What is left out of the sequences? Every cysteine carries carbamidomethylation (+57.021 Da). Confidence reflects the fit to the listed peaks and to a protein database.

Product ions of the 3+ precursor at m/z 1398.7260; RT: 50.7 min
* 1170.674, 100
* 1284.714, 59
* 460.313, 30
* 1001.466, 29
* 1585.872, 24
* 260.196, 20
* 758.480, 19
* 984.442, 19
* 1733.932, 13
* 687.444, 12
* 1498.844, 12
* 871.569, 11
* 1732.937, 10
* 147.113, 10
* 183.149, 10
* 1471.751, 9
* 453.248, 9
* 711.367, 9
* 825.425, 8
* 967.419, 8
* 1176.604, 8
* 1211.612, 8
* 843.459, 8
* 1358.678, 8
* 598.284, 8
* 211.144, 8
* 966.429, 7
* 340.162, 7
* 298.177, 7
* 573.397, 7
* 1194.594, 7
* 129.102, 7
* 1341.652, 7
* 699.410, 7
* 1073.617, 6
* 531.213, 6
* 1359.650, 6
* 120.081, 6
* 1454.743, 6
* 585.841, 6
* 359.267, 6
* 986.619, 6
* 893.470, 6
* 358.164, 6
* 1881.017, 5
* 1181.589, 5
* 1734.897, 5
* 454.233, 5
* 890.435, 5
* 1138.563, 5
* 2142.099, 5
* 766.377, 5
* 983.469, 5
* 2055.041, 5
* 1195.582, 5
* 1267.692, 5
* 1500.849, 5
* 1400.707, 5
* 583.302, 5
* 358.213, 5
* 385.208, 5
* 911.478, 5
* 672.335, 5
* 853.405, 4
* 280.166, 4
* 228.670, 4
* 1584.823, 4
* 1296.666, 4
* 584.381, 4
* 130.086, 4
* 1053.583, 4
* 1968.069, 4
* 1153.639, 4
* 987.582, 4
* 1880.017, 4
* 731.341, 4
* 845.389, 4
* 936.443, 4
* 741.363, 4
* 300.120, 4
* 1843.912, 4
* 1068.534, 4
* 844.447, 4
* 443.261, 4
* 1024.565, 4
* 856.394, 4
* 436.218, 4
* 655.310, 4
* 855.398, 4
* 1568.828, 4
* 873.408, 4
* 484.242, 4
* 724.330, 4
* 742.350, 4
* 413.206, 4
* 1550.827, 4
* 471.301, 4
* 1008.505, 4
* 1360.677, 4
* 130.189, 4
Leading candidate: GVNSINSSNQPLFILDGSPISSSFFSTLNPSDIANITVLK
Estimated confidence: high, 99%
Formula: C187H297N47O62
Calculated monoisotopic mass: 4193.1532 Da
Share of listed intensity explained: 74%
Backbone bonds with an ion: 24 of 39
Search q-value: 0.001
Observed mass: 4193.156 Da
Residues whose order the peaks leave open: G1-S7, S8-N9, P11-L12, D16-S18, P19-S23, S31-D32
Explained peaks: [(120.08, "Imm-F"), (129.10, "a2"), (130.09, "y1-NH3"), (147.11, "y1"), (183.15, "internal-PL-CO"), (211.14, "internal-PL"), (260.20, "y2"), (280.17, "internal-SPI-H2O"), (298.18, "internal-SPI"), (300.12, "internal-PSD"), (340.16, "b4-H2O"), (358.21, "internal-PLF"), (359.27, "y3"), (385.21, "internal-SPIS"), (413.21, "internal-PSDI"), (453.25, "b5-H2O"), (454.23, "b5-NH3"), (460.31, "y4"), (484.24, "internal-PSDIA"), (573.40, "y5"), (584.38, "internal-PLFIL"), (585.84, "y11 2+"), (598.28, "internal-PSDIAN"), (655.31, "b7-NH3"), (672.34, "b7"), (687.44, "y6"), (699.41, "y13 2+"), (741.36, "b8-H2O"), (742.35, "b8-NH3"), (758.48, "y7"), (855.40, "b9-H2O"), (856.39, "b9-NH3"), (871.57, "y8"), (873.41, "b9"), (983.47, "b10-H2O"), (984.44, "b10-NH3"), (1001.47, "b10"), (1073.62, "y10"), (1153.64, "y11-NH3"), (1170.67, "y11"), (1194.59, "b12-NH3"), (1211.61, "b12"), (1267.69, "y12-NH3"), (1284.71, "y12"), (1296.67, "y25-H2O 2+"), (1341.65, "b13-NH3"), (1358.68, "b13"), (1454.74, "b14-NH3"), (1471.75, "b14"), (1498.84, "y14"), (1568.83, "y15-NH3"), (1584.82, "b15"), (1585.87, "y15"), (1732.94, "y16"), (1733.93, "y16 isotope"), (1843.91, "b18"), (1880.02, "y17"), (1881.02, "y17 isotope")]

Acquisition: The proteins had been digested by trypsin. Note that the data were acquired on Q Exactive HF with HCD fragmentation.